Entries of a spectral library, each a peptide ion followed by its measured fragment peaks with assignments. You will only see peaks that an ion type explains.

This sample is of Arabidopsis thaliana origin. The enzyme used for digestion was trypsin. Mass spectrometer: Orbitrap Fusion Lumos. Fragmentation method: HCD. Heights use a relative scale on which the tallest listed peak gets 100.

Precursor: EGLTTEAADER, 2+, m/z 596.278
158.092 (6) y1-NH3
169.060 (12) b2-H2O
175.118 (20) y1
187.071 (38) b2
187.144 (5) int. LT-CO
197.128 (5) int. LT-H2O
203.102 (5) int. TT
215.138 (9) int. LT
231.097 (5) int. TE
272.160 (7) a3
282.144 (12) b3-H2O
300.154 (15) b3
304.161 (63) y2
383.192 (39) b4-H2O
401.202 (8) b4
419.187 (17) y3
484.241 (7) b5-H2O
490.225 (26) y4
561.261 (70) y5
672.292 (7) y6-H2O
684.315 (5) b7-H2O
690.304 (71) y6
791.351 (100) y7
892.399 (97) y8
1005.475 (8) y9
Assignment confidence: very high

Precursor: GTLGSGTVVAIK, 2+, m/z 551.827
129.102 (29) y1-H2O
130.086 (10) y1-NH3
131.081 (12) a2
147.112 (27) y1
159.076 (12) b2
254.149 (31) b3-H2O
258.143 (6) int. LGS
260.196 (18) y2
329.182 (7) b4
331.233 (14) y3
430.302 (11) y4
463.785 (18) y10-H2O^2
542.819 (11) parent-H2O^2
630.413 (9) y6
687.439 (28) y7
813.480 (9) y9-H2O
831.491 (100) y9
944.574 (24) y10
Assignment confidence: very high

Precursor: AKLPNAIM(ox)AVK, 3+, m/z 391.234
129.102 (71) y1-H2O
130.086 (20) y1-NH3
147.112 (33) y1
200.139 (29) b2
246.181 (23) y2
254.150 (13) b5-NH3^2
283.139 (10) int. PNA
295.212 (12) b3-H2O
313.222 (21) b3
317.218 (24) y3
318.147 (34) int. M(ox)AV
332.162 (13) int. AIM(ox)
339.239 (9) int. KLP
396.223 (11) int. LPNA
400.255 (66) y4-CH4SO
410.276 (7) b4
430.237 (11) y8^2
431.234 (10) int. IM(ox)AV
464.252 (100) y4
507.291 (14) b5-NH3
513.339 (21) y5-CH4SO
524.319 (24) b5
577.339 (41) y5
578.333 (23) b6-NH3
584.375 (12) y6-CH4SO
595.356 (34) b6
648.374 (23) y6
Assignment confidence: very high

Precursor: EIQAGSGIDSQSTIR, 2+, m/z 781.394
175.119 (11) y1
215.138 (25) a2
225.123 (12) b2-H2O
242.149 (8) int. IQ
243.133 (13) b2
353.181 (50) b3-H2O
371.192 (27) b3
424.218 (22) b4-H2O
442.229 (6) b4
476.282 (18) y4
481.239 (11) b5-H2O
604.336 (5) y5
643.309 (5) b7
651.324 (36) y13-H2O^2
691.371 (23) y6
772.382 (7) parent-H2O^2
806.398 (56) y7
919.480 (15) y8
976.502 (59) y9
1063.535 (43) y10
1102.547 (8) y11-H2O
1120.556 (100) y11
1191.593 (72) y12
1319.653 (14) y13
Assignment confidence: very high

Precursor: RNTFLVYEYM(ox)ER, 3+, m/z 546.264
136.075 (44) immonium Y
175.119 (4) y1
235.144 (4) int. VY-CO
260.137 (3) b4^2
263.139 (2) int. VY
265.118 (11) int. YE-CO
293.113 (12) int. YE
304.161 (5) y2
307.633 (3) y4^2
316.679 (3) b5^2
366.213 (2) b6^2
372.198 (8) b3
387.198 (2) y3-CH4SO
444.681 (1) y6-H2O^2
451.197 (9) y3
453.686 (10) y6^2
491.272 (3) a4
519.267 (36) b4
550.262 (16) y4-CH4SO
604.356 (16) a5
614.260 (48) y4
615.324 (1) b5-NH3
632.351 (100) b5
679.304 (16) y5-CH4SO
703.424 (21) a6
725.292 (4) y5-H2O
731.419 (80) b6
743.302 (44) y5
842.367 (29) y6-CH4SO
866.488 (3) a7
888.355 (2) y6-H2O
894.482 (11) b7
906.365 (56) y6
941.435 (5) y7-CH4SO
1005.434 (9) y7
1023.525 (5) b8
Assignment confidence: very high